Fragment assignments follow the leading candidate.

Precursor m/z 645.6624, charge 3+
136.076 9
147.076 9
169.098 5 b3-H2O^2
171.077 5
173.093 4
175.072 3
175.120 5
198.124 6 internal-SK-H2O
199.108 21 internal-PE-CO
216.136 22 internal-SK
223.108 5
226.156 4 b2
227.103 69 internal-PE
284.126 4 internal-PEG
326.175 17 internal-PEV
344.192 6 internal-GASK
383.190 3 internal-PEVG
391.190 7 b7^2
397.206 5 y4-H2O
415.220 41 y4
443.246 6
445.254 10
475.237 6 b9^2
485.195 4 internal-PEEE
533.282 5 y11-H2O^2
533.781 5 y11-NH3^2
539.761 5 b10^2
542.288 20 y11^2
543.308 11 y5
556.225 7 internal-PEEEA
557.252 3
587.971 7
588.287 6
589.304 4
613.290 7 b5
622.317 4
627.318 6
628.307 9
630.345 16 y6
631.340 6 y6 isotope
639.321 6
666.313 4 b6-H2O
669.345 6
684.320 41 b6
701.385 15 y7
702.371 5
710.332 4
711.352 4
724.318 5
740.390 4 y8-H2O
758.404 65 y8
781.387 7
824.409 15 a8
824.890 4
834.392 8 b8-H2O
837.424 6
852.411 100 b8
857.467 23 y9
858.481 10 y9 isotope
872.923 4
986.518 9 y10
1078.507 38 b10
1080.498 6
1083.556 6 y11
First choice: KPEEEAPAPEVGASKPEGI (confidence 99%)
Modified residues: none | Formula: C84H135N21O31 | Mass error: +1.1 ppm | Cleavages seen: 12 of 18 | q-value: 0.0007 | Protein: Vitronectin (VTN, P04004) | Position in protein: 117-135 | Measured neutral mass: 1933.965 Da | Order taken from the database: K1-P2, P16-I19

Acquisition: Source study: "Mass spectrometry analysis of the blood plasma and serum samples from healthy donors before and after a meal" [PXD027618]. Taxon: Homo sapiens. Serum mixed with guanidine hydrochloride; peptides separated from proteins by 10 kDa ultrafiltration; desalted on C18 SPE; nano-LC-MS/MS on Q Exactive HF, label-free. Recorded for this sample: material: blood serum; clinical group: healthy; extract: endogenous peptides (below 10 kDa ultrafiltrate, C18 desalted). Measurement was carried out with no protease digestion. MS/MS acquired on Q Exactive HF.